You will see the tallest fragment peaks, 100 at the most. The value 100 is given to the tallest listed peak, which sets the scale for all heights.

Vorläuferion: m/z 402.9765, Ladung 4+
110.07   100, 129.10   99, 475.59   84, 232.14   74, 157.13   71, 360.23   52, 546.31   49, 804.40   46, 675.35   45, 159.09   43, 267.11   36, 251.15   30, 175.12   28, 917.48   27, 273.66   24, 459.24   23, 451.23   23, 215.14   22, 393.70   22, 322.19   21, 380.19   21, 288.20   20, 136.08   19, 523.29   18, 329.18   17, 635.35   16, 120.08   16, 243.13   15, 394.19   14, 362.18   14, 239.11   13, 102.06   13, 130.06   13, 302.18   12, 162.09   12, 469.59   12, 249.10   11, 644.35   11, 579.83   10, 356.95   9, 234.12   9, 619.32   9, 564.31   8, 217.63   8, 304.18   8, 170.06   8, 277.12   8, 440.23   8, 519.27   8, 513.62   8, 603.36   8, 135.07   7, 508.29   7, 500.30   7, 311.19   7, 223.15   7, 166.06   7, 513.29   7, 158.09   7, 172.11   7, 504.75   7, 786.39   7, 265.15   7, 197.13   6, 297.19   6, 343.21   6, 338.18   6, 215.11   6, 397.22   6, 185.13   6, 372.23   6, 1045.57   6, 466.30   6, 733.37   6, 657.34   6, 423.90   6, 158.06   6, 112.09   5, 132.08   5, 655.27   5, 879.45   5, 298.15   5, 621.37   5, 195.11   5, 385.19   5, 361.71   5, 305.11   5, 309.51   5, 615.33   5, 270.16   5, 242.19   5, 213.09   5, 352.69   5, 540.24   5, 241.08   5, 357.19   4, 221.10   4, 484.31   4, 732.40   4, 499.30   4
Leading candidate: ALHELKLEEWKGR (0.99)
Calculated monoisotopic mass: 1607.8784 Da; Matched intensity: 71%; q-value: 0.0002; From protein: Complex I assembly factor TIMMDC1, mitochondrial (TIMMDC1, Q9NPL8); Residues: 227-239; Species: Homo sapiens; Residues whose order the peaks leave open: none
Peak identities: imm H = 110.07, y11+++ = 475.59, y2 = 232.14, a2 = 157.13, y3 = 360.23, y4 = 546.31, y6 = 804.40, y5 = 675.35, imm W = 159.09, int HE = 267.11, int LH = 251.15, y1 = 175.12, y7 = 917.48, y4++ = 273.66, y7++ = 459.24, b4 = 451.23, int EL-CO = 215.14, y6-H2O++ = 393.70, b3 = 322.19, int LHE = 380.19, y8++ = 523.29, y5-H2O++ = 329.18, y10-H2O++ = 635.35, int EL = 243.13, int LHE-H2O = 362.18, int HE-CO = 239.11, imm E = 102.06, int HE-H2O = 249.10, y10++ = 644.35, y9++ = 579.83, y11++++ = 356.95, b5 = 564.31, b3-H2O = 304.18, y12+++ isotope = 513.62, int HELK = 508.29, int LH-CO = 223.15, y12+++ = 513.29, y1-NH3 = 158.09, y3-NH3++ = 172.11, y6-H2O = 786.39, y4-NH3++ = 265.15, y3-NH3 = 343.21, y5++ = 338.18, y2-NH3 = 215.11, b2 = 185.13, y8 = 1045.57, y5-H2O = 657.34, imm R-NH3 = 112.09, int LK = 242.19, y11++++ isotope = 357.19, int ELKL = 484.31

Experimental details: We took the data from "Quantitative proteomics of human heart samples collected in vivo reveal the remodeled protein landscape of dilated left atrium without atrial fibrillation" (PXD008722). In terms of species, the sample is from Homo sapiens. Recorded for this sample: material: right atrium biopsy; clinical group: mitral valve regurgitation; fraction: 12. Peptides were generated by digestion with trypsin. Fragmentation: HCD; instrument: Q Exactive.